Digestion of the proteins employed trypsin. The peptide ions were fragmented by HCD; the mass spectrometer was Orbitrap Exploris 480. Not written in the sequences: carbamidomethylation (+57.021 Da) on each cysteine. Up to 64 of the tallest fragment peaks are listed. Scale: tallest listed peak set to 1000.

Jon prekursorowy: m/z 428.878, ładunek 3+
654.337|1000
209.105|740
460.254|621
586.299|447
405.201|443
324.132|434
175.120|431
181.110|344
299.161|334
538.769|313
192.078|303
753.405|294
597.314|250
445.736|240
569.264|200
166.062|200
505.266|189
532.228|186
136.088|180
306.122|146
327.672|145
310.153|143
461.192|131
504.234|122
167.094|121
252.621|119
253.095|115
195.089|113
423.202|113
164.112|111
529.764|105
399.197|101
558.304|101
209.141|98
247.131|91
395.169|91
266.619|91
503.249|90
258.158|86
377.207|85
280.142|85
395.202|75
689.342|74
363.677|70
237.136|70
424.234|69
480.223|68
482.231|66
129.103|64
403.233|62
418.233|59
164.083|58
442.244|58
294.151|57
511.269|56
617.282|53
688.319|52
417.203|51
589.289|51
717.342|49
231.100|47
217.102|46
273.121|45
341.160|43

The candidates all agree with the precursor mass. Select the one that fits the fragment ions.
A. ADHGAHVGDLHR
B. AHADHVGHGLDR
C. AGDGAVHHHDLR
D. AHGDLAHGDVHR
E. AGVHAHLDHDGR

B fits best. Compare the matched b and y ions: 5 for A, 18 for B, 2 for C, 3 for D and 1 for E.

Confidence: 0.99
Ion assignments: 167.094 is int(GH-CO) | 175.120 is y1+ | 181.110 is a2+ | 195.089 is int(GH) | 209.105 is b2+ | 209.141 is int(HV-CO) | 237.136 is int(HV) | 253.095 is int(DH) | 266.619 is b5++ | 273.121 is y2-NH3+ | 280.142 is b3+ | 299.161 is y5++ | 324.132 is int(HAD) | 327.672 is y6++ | 377.207 is y7++ | 395.169 is b4+ | 403.233 is y3+ | 405.201 is y11+++ | 423.202 is precursor-NH3+++ | 442.244 is y4-H2O+ | 445.736 is y8++ | 460.254 is y4+ | 461.192 is int(HADH) | 503.249 is y9++ | 504.234 is a5+ | 529.764 is y10-H2O++ | 532.228 is b5+ | 538.769 is y10++ | 597.314 is y5+ | 654.337 is y6+ | 688.319 is b7+ | 753.405 is y7+